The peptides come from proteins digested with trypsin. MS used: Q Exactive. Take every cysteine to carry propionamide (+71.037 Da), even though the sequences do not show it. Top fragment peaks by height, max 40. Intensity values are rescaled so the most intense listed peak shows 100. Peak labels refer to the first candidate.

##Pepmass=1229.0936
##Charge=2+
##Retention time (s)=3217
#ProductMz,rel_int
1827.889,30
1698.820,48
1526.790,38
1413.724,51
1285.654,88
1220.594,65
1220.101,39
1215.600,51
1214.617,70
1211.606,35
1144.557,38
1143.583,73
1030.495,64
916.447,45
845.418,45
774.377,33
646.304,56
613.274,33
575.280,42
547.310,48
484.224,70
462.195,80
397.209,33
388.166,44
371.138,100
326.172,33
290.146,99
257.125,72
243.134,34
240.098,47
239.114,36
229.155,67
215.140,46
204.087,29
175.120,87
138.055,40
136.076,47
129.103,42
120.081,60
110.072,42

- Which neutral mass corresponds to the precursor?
  It comes to 2456.173 Da, via (m/z − 1.00728) × 2.

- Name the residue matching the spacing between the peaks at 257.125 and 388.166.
  The gap is 131.041, which matches methionine (M), residue mass 131.040.

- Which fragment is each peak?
  - y1+, 175.120
- int LE-CO, 215.140
- b2-H2O+, 239.114
- b2-NH3+, 240.098
- int LE, 243.134
- b2+, 257.125
- y2+, 290.146
- b3-NH3+, 371.138
- b3+, 388.166
- y4+, 462.195
- b4-NH3+, 484.224
- y5+, 575.280
- y7+, 774.377
- y8+, 845.418
- y9+, 916.447
- y10+, 1030.495
- y11+, 1143.583
- y12+, 1214.617
- y13+, 1285.654
- y14+, 1413.724
- y15+, 1526.790
- y18+, 1827.889

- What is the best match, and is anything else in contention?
  QQMLEEGDLQAALNAAQAIGDDR, secure

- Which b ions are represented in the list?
  b2 and b3.

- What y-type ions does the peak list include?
  y1, y2, y4, y5, y7, y8, y9, y10, y11, y12, y13, y14, y15 and y18.

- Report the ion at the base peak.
  m/z 371.138, ion b3-NH3+, the first 3 residues (QQM), charge 1+ after loss of ammonia.